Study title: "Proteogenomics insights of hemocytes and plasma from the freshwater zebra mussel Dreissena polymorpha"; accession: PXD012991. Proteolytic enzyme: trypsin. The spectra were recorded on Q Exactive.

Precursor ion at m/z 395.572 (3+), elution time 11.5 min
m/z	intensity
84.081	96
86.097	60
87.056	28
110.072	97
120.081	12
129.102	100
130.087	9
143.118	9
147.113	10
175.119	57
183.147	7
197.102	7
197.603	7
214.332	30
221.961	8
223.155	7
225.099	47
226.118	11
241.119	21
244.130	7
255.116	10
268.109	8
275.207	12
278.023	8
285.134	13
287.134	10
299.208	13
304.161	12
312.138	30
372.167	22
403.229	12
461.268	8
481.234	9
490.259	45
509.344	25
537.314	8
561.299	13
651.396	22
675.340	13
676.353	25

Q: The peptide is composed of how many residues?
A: 11 residues in total.

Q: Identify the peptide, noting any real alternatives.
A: KAVPLTNADKK
Confidence: confident

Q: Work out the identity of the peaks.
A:
immonium K-17: 84.081
immonium L/I: 86.097
immonium N: 87.056
y1-18: 129.102
y1-17: 130.087
y1: 147.113
y2: 275.207
b3: 299.208
y4: 461.268
b5: 509.344
y6: 676.353

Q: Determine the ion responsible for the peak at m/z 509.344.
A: At m/z 509.344: b5, corresponding to the first 5 residues (KAVPL), charge 1+.

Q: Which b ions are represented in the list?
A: b3 and b5.

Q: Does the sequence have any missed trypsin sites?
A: 2: after K1 and K10.